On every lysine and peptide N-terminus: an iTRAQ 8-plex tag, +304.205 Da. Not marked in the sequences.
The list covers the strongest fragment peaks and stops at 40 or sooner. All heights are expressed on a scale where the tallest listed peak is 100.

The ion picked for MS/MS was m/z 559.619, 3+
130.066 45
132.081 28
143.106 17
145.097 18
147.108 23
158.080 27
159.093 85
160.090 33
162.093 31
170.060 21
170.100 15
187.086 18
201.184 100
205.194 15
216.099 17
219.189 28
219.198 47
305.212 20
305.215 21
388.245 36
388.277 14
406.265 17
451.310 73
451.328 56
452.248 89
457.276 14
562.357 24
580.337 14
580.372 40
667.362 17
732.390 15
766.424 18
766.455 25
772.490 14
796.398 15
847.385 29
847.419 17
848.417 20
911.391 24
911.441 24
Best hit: M[Oxidation]SQEDWEK 99%
Matched intensity: 37%
Cleavages seen: 6 of 7
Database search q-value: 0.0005
Measured neutral mass: 1675.835 Da
Annotated peaks:
| m/z | ion |
|---|---|
| 452.248 | b1 |
| 159.093 | imm W |
| 451.310 | y1 |
| 580.372 | y2 |
| 766.455 | y3 |
| 562.357 | y2-H2O |
| 911.391 | b5 |
| 305.215 | whole tag |
| 667.362 | b3 |
| 847.419 | b5-CH4SO |
| 732.390 | b4-CH4SO |
| 796.398 | b4 |

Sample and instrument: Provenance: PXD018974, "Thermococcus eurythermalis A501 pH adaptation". The sample was sourced from Thermococcus eurythermalis. Digestion protease: trypsin. The peptides were measured on TripleTOF 5600.